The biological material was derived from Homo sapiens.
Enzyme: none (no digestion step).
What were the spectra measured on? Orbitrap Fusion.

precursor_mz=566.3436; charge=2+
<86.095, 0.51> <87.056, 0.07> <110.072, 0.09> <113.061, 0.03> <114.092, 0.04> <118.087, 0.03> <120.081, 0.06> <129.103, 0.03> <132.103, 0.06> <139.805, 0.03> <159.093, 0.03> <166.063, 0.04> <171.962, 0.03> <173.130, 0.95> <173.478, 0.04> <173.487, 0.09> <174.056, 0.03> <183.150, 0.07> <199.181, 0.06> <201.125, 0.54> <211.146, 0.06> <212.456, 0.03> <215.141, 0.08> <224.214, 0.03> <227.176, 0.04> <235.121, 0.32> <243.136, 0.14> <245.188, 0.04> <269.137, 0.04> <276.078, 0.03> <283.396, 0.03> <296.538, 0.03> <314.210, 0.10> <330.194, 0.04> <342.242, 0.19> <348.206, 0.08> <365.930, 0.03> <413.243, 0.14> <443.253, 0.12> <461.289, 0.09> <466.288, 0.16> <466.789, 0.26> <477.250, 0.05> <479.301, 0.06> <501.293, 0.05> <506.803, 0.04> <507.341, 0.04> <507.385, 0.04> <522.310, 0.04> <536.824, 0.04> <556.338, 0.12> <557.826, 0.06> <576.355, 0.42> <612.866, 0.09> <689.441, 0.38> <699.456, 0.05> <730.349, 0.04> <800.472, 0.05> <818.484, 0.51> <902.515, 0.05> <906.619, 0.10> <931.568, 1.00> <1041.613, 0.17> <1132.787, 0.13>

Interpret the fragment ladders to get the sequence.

Precursor m/z = 566.3436, charge = 2+, neutral mass = 1130.673 Da.

From a start of water plus a proton (19.018), the y ions read from the C-terminal end:
y1 132.103: +113.085 = L/I
y2 245.188: +113.085 = L/I
y3 342.242: +97.054 = P
y4 479.301: +137.059 = H
y5 576.355: +97.054 = P
y6 689.441: +113.086 = L/I
y7 818.484: +129.043 = E
y8 931.568: +113.084 = L/I
From: last y ion; to: whole peptide (MH+); difference: 200.11 = a gap that could be L/I + S, or T + V

b series, reading in from the N-terminus, initial value a proton (1.007):
b2 201.125: +200.118 = a gap that could be L/I + S, or T + V
b3 314.210: +113.085 = L/I
b4 443.253: +129.043 = E
b5 556.338: +113.085 = L/I

Result: {200.118}LELPHPLL, incomplete where a mass is shown. Each L may be isoleucine.

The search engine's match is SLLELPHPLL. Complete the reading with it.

200.118 Da is SL, whose residues add up to 200.116.
Its calculated mass is 1130.670 Da, and the precursor gives 1130.673.

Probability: 0.99
Annotation:
132.103  y1
245.188  y2
342.242  y3
479.301  y4
576.355  y5
689.441  y6
818.484  y7
931.568  y8
466.288  y8²⁺
201.125  b2
314.210  b3
443.253  b4
556.338  b5
114.092  y1-H2O
227.176  y2-H2O
461.289  y4-H2O
800.472  y7-H2O
173.130  a2
183.150  int LP-CO
211.146  int LP
215.141  int LE-CO
235.121  int PH
243.136  int LE
348.206  int LPH
477.250  int ELPH
110.072  Imm-H